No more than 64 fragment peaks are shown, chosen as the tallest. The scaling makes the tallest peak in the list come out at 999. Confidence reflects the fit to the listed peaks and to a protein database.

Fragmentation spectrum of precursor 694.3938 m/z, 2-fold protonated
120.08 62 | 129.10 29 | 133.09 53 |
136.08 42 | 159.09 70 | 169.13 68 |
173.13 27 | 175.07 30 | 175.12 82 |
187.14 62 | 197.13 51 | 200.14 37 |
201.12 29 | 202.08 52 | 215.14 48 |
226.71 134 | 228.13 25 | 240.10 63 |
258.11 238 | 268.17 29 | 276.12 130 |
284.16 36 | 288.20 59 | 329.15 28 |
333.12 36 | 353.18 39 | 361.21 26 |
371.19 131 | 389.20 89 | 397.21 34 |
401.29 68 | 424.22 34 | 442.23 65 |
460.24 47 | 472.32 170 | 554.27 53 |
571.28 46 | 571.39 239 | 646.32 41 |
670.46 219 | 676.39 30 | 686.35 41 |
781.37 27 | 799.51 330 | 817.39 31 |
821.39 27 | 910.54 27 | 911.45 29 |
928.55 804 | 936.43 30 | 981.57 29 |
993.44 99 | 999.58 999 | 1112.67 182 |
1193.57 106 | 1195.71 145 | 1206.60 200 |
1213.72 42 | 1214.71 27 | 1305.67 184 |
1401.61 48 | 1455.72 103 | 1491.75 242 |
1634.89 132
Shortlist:
* SSTLAEEVVALLR: almost certain, 99%
Modifications: none | Chemical formula: C60H106N16O21 | Matched intensity: 65% | Bond coverage: 11 of 12 | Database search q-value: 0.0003 | Protein: E3 ubiquitin-protein ligase HERC2 (HERC2, O95714) | Order not fixed by the main ion series: none
Peak assignments: 175.07 is b2, 175.12 is y1, 187.14 is TL-CO internal, 197.13 is TL-H2O internal, 215.14 is TL internal, 258.11 is b3-H2O, 276.12 is b3, 288.20 is y2, 361.21 is a4, 371.19 is b4-H2O, 389.20 is b4, 401.29 is y3, 442.23 is b5-H2O, 460.24 is b5, 472.32 is y4, 571.28 is b6-H2O, 571.39 is y5, 670.46 is y6, 799.51 is y7, 817.39 is b8, 910.54 is y8-H2O, 928.55 is y8, 981.57 is y9-H2O, 999.58 is y9, 1112.67 is y10, 1195.71 is y11-H2O, 1213.72 is y11

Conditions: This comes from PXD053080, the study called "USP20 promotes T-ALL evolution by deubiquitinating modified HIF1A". Taxon: Homo sapiens. Proteolysis was carried out with trypsin. The mass spectrometer was Orbitrap Exploris 480. Fragment peaks have been charge-reduced to 1+ wherever their charge could be determined.